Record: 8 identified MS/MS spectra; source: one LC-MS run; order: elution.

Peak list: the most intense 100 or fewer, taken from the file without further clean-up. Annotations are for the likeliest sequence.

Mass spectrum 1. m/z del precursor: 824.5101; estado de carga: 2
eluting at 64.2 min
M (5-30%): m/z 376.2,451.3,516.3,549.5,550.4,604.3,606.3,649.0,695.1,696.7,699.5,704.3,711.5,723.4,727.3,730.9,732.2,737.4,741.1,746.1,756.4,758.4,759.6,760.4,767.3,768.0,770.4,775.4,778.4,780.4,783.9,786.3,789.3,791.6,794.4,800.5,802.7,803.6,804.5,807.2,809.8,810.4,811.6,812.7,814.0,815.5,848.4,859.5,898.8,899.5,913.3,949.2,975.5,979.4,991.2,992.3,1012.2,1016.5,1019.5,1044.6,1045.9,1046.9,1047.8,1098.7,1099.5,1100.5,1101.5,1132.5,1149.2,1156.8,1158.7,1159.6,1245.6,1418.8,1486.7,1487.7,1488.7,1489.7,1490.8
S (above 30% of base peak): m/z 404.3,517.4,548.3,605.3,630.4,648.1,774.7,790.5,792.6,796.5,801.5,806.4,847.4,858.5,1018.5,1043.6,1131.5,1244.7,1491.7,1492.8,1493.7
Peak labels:
451.3 y1
548.3 y2
605.3 y3
704.3 y4
801.5 y5
858.5 y6
1018.5 y7
1131.5 y8
1244.7 y9
404.3 b1
517.4 b2
630.4 b3
790.5 b4
847.4 b5
1043.6 b7
376.2 a1
815.5 p-H2O++
606.3 y3 M+1
791.6 b4 M+1
802.7 y5 M+1
848.4 b5 M+1
859.5 y6 M+1
1019.5 y7 M+1
1044.6 b7 M+1
1132.5 y8 M+1
1245.6 y9 M+1
Call: (tmtpro)-VLLC(cam)GPVGPK(tmtpro) (prob. 99%)
Monoisotopic mass: 1647.0039 Da | Error: +1.1 ppm | Intensity explained: 41% | Protein match: ADP-dependent glucokinase (ADPGK, Q9BRR6) | Species: Homo sapiens

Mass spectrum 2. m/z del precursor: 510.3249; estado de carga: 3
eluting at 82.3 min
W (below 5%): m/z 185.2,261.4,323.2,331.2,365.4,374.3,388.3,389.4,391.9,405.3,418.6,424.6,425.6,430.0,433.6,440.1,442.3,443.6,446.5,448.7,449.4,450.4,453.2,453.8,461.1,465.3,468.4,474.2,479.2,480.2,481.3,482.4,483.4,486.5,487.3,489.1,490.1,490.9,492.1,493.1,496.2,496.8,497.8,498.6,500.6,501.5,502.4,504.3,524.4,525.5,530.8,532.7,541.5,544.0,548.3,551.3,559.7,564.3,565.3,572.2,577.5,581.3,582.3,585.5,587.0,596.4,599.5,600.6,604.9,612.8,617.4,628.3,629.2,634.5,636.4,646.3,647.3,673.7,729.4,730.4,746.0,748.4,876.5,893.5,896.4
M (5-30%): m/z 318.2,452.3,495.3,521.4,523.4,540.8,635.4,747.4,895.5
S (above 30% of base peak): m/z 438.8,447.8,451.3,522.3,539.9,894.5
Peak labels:
451.3 y1
522.3 y2
635.4 y3
318.2 y3++
391.9 y4++
747.4 b4
894.5 b5
447.8 b5++
539.9 b7++
729.4 b4-H2O
438.8 b5-H2O++
495.3 b6-H2O++
452.3 y1 M+1
523.4 y2 M+1
636.4 y3 M+1
730.4 b4-H2O M+1
748.4 b4 M+1
895.5 b5 M+1
Call: (tmtpro)-VLETFLAK(tmtpro) (prob. 90%); else (tmtpro)-LVTEFLAK(tmtpro) (prob. 5%)
More than one peptide fits the precursor and some of the fragments.
Monoisotopic mass: 1527.9522 Da | Error: +0.5 ppm | Intensity explained: 81% | Protein match: E3 ubiquitin/ISG15 ligase TRIM25 (TRIM25, Q14258) | Species: Homo sapiens

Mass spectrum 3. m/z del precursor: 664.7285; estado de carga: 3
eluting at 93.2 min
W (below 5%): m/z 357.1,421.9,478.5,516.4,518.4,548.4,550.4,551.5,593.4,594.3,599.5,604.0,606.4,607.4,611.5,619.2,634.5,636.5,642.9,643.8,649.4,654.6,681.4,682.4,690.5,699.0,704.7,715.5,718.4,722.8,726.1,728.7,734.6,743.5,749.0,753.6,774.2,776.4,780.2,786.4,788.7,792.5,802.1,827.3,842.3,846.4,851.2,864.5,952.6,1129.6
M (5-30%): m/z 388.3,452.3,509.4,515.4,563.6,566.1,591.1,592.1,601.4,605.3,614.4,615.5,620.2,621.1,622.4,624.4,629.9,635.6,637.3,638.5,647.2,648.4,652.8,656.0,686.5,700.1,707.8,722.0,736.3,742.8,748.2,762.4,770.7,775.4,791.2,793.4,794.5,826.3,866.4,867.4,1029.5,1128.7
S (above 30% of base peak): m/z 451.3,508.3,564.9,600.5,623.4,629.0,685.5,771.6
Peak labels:
451.3 y1
508.3 y2
623.4 y3
736.3 y4
793.4 y5
864.5 y6
866.4 b5
1029.5 b6
515.4 b6++
1128.7 b7
564.9 b7++
600.5 b8++
629.0 b9++
685.5 b10++
771.6 b12++
605.3 y3-H2O
718.4 y4-H2O
775.4 y5-H2O
762.4 b12-H2O++
620.2 y9++ or b9-H2O++
452.3 y1 M+1
509.4 y2 M+1
606.4 y3-H2O M+1
624.4 y3 M+1
794.5 y5 M+1
1129.6 b7 M+1
Call: (tmtpro)-TFLSIYVAGLDGK(tmtpro) (prob. 99%)
Monoisotopic mass: 1991.1589 Da | Error: +2.4 ppm | Intensity explained: 64% | Protein match: ATP-binding cassette sub-family D member 2 (ABCD2, Q9UBJ2) | Species: Homo sapiens

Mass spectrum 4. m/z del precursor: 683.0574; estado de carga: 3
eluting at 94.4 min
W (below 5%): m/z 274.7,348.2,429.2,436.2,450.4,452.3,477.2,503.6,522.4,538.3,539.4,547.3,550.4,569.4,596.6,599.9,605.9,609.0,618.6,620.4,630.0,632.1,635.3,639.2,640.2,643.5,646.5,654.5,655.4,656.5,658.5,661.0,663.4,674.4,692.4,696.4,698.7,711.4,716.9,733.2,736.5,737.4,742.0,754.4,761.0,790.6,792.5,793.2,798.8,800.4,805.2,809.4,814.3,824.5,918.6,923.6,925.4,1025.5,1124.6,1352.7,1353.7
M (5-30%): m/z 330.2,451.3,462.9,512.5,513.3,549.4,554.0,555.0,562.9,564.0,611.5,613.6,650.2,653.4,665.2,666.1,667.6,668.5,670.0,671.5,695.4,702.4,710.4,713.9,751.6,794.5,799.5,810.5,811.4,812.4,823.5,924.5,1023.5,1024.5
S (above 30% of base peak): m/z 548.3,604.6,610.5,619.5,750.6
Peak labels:
451.3 y1
548.3 y2
695.4 y3
810.5 y4
923.6 y5
436.2 b1
924.5 b6
462.9 b6++
1023.5 b7
512.5 b7++
1124.6 b8
619.5 b9++
1352.7 b10
750.6 b11++
792.5 y4-H2O
610.5 b9-H2O++
452.3 y1 M+1
549.4 y2 M+1
696.4 y3 M+1
925.4 b6 M+1
1353.7 b10 M+1
Call: (tmtpro)-MGFGNLVTLDFPK(tmtpro) (prob. 99%)
Monoisotopic mass: 2046.1469 Da | Error: +1.7 ppm | Intensity explained: 47% | Protein match: Serine/threonine-protein kinase TAO3 (TAOK3, Q9H2K8) | Species: Homo sapiens

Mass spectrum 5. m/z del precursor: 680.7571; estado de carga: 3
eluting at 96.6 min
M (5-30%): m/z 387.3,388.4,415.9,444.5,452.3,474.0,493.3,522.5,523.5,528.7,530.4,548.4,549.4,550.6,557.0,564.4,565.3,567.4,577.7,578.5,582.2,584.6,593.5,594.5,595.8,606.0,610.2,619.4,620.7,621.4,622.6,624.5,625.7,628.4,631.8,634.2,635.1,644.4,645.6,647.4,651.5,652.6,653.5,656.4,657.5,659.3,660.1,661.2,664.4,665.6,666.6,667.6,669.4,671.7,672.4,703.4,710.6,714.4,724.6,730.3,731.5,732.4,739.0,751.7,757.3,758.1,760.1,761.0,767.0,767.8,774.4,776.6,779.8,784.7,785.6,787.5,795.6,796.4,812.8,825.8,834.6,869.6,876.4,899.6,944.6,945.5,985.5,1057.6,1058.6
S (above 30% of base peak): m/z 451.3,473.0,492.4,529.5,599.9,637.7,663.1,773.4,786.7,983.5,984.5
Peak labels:
451.3 y3
773.4 y6
983.5 y8
492.4 y8++
606.0 y11++
944.6 b7
473.0 b7++
1057.6 b8
529.5 b8++
795.6 b13++
786.7 b13-H2O++
731.5 b4 or b12++
452.3 y3 M+1
774.4 y6 M+1
945.5 b7 M+1
984.5 y8 M+1
1058.6 b8 M+1
Call: (tmtpro)-TVLLVGGLPLPPQLYR (prob. 90%)
Monoisotopic mass: 2039.2468 Da | Error: +1.3 ppm | Intensity explained: 41% | Protein match: Probable ATP-dependent RNA helicase DDX59 (DDX59, Q5T1V6) | Species: Homo sapiens

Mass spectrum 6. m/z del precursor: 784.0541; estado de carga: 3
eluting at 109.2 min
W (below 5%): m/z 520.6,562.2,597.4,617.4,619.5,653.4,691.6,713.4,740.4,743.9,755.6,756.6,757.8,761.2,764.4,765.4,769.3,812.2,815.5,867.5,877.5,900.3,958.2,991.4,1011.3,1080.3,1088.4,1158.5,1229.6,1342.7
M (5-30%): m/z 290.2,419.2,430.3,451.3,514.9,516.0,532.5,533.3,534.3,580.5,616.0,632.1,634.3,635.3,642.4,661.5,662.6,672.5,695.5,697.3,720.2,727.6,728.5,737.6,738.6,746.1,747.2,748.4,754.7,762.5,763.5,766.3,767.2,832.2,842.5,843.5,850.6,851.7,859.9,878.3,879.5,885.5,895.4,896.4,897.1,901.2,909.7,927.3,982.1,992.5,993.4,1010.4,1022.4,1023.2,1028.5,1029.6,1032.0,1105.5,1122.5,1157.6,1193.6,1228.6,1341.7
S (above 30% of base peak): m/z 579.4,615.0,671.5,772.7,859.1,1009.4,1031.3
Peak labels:
290.2 y2
419.2 y3
533.3 y4
634.3 y5
895.4 y7
1009.4 y8
1122.5 y9
1193.6 y10
597.4 y10++
532.5 b2
695.5 b3
842.5 b4
1028.5 b5
514.9 b5++
1157.6 b6
579.4 b6++
1228.6 b7
615.0 b7++
1341.7 b8
671.5 b8++
859.1 b11++
909.7 b12++
1031.3 b14++
878.3 y7-NH3
992.5 y8-NH3
534.3 y4 M+1
635.3 y5 M+1
843.5 b4 M+1
896.4 y7 M+1
993.4 y8-NH3 M+1
1010.4 y8 M+1
1029.6 b5 M+1
1158.5 b6 M+1
1229.6 b7 M+1
1342.7 b8 M+1
Call: (tmtpro)-VQYFWEALNNFTNEDR (prob. 99%)
Monoisotopic mass: 2349.1351 Da | Error: +2.3 ppm | Intensity explained: 59% | Protein match: E3 ubiquitin-protein ligase HECTD3 (HECTD3, Q5T447) | Species: Homo sapiens

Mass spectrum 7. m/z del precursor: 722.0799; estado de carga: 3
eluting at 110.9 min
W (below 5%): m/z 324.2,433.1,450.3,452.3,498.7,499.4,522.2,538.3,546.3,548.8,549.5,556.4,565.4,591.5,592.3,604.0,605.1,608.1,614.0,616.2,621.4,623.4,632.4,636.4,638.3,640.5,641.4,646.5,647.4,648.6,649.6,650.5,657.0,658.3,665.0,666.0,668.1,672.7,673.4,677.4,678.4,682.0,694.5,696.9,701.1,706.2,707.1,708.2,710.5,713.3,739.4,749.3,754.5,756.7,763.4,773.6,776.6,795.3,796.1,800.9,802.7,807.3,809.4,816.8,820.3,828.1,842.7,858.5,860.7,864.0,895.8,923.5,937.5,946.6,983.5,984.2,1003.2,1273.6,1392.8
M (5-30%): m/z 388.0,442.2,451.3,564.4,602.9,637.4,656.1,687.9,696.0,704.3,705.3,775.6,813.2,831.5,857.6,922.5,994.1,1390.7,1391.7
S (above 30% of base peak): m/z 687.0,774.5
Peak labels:
451.3 y1
564.4 y2
677.4 y3
774.5 y4
388.0 y4++
538.3 b6++
602.9 b7++
646.5 b8++
1390.7 b9
696.0 b9++
857.6 b12++
637.4 b8-H2O++
687.0 b9-H2O++
565.4 y2 M+1
775.6 y4 M+1
1391.7 b9 M+1
Call: (tmtpro)-M(ox)FESFIESVPLLK(tmtpro) (prob. 90%)
Monoisotopic mass: 2163.2147 Da | Error: +1.5 ppm | Intensity explained: 57% | Protein match: cAMP-dependent protein kinase type II-alpha regulatory subunit (PRKAR2A, P13861) | Species: Homo sapiens

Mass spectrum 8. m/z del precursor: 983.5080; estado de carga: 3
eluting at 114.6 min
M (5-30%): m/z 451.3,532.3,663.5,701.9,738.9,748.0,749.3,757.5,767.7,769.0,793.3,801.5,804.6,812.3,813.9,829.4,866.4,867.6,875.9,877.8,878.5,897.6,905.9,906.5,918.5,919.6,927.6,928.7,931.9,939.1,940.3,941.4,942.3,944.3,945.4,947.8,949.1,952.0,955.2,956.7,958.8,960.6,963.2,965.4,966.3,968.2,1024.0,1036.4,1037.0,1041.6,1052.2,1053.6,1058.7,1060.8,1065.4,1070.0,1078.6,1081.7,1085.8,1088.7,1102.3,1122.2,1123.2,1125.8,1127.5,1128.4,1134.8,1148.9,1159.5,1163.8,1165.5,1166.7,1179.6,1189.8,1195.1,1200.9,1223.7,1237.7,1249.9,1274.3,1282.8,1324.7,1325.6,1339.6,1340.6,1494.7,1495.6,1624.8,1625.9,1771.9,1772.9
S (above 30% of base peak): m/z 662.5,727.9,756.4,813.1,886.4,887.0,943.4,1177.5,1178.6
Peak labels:
532.3 y4
866.4 y8
965.4 y9
1177.5 y11
1324.7 y12
662.5 y12++
1494.7 y14
748.0 y14++
804.6 y15++
955.2 y18++
943.4 b5
727.9 b10++
756.4 b11++
1624.8 b12
813.1 b12++
1771.9 b13
886.4 b13++
1127.5 b19++
1282.8 b21++
1339.6 b22++
1159.5 y11-H2O
867.6 y8 M+1
944.3 b5 M+1
1178.6 y11 M+1
1325.6 y12 M+1
1495.6 y14 M+1
1625.9 b12 M+1
1772.9 b13 M+1
Call: (tmtpro)-C(cam)LFAM(ox)PETAIGLFPDVGGGYFLPR (prob. 90%)
Monoisotopic mass: 2947.4937 Da | Error: +2.9 ppm | Intensity explained: 48% | Protein match: 3-hydroxyisobutyryl-CoA hydrolase, mitochondrial (HIBCH, Q6NVY1) | Species: Homo sapiens

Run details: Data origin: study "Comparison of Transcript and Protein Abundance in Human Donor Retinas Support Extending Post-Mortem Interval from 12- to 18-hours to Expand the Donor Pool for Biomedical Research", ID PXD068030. Biological source: Homo sapiens. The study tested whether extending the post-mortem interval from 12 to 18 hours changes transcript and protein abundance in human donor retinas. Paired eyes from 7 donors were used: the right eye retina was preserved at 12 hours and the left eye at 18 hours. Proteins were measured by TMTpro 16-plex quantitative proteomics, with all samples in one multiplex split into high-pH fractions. The sample: material: retina (macular punch inferior to fovea); mixed in multiplex: post-mortem interval 12 h and 18 h, 7 donors; fraction: high pH fraction 35% acetonitrile. The digesting enzyme was trypsin. Instrument: Orbitrap Eclipse; fragmentation: CID. Fragment tolerance: 0.5 m/z.